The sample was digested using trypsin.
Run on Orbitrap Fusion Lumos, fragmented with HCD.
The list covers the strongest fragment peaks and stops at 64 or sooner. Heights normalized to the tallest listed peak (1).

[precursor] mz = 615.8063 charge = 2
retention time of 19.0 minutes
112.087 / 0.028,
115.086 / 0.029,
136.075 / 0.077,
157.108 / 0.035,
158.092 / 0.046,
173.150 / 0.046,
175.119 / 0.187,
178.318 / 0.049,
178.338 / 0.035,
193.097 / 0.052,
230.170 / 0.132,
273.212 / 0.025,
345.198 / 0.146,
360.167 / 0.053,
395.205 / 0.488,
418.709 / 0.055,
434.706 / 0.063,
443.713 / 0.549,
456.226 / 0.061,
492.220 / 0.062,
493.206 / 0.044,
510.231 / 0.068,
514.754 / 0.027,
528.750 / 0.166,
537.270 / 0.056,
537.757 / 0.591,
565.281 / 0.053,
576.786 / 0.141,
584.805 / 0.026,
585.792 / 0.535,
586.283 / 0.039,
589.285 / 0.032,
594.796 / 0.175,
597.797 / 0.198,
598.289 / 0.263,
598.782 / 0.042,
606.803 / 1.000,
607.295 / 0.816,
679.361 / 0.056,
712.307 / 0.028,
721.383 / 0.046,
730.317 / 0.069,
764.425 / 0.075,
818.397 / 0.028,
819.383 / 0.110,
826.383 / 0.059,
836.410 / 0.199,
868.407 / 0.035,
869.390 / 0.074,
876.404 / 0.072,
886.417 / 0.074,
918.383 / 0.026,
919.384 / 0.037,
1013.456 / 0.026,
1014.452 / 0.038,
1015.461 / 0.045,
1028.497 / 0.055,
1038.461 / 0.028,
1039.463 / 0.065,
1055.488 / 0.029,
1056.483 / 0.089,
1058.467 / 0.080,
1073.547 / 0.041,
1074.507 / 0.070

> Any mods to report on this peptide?
Yes; a TMT 6/10/11-plex tag on the N-terminus.

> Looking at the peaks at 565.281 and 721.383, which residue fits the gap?
Spacing 156.102 -> arginine (R), residue mass 156.101.

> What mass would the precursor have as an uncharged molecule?
That works out to 1229.598 Da: (m/z − 1.00728) × 2.

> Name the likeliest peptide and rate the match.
{"[+229.1629]-DGYRDGYR": 0.98}

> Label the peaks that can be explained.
{"606.803": "parent-H2O++", "607.295": "parent-NH3++", "443.713": "y7++", "395.205": "y3", "836.410": "b5", "175.119": "y1", "528.750": "b7++", "345.198": "b1", "230.170": "tag ion", "819.383": "b5-NH3", "136.075": "Imm-Y", "869.390": "y7-NH3", "886.417": "y7", "876.404": "b6-NH3", "510.231": "y4", "1039.463": "b7-NH3", "434.706": "y7-H2O++", "492.220": "y4-H2O", "418.709": "b5++", "565.281": "b3", "158.092": "y1-NH3", "721.383": "b4", "493.206": "y4-NH3", "868.407": "y7-H2O", "157.108": "y1-H2O", "818.397": "b5-H2O", "112.087": "Imm-R-NH3"}

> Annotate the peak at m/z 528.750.
For m/z 528.750, the assignment is b7++: the first 7 residues (DGYRDGY), charge 2+.

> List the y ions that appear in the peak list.
y1, y3, y4 and y7.

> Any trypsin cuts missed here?
1 (after R4).